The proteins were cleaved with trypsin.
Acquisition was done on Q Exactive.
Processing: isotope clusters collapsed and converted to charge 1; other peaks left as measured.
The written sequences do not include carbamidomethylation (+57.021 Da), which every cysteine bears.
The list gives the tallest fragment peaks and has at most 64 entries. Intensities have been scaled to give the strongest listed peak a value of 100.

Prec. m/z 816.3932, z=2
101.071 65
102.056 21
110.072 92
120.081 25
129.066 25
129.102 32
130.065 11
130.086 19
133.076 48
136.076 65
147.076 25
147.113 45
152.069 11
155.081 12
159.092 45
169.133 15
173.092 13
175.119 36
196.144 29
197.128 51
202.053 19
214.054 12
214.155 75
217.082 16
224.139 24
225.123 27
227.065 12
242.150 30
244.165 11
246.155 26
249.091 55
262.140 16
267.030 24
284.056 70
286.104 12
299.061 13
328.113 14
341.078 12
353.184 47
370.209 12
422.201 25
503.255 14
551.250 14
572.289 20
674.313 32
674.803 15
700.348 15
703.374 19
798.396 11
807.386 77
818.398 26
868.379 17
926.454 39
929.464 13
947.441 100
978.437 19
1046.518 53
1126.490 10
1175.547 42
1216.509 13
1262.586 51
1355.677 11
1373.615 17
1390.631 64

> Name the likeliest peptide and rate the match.
QIQSEVEDTVQEAR (confident)

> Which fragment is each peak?
947.441: y8
807.386: prec-H2O²⁺
214.155: a2
101.071: a1
1390.631: y12
1046.518: y9
1262.586: y11
353.184: b3-NH3
1175.547: y10
175.119: y1
242.150: b2
225.123: b2-NH3
246.155: y2
818.398: y7
224.139: b2-H2O
102.056: E immonium
703.374: y6
1373.615: y12-NH3
217.082: int(SE)
503.255: y4
370.209: b3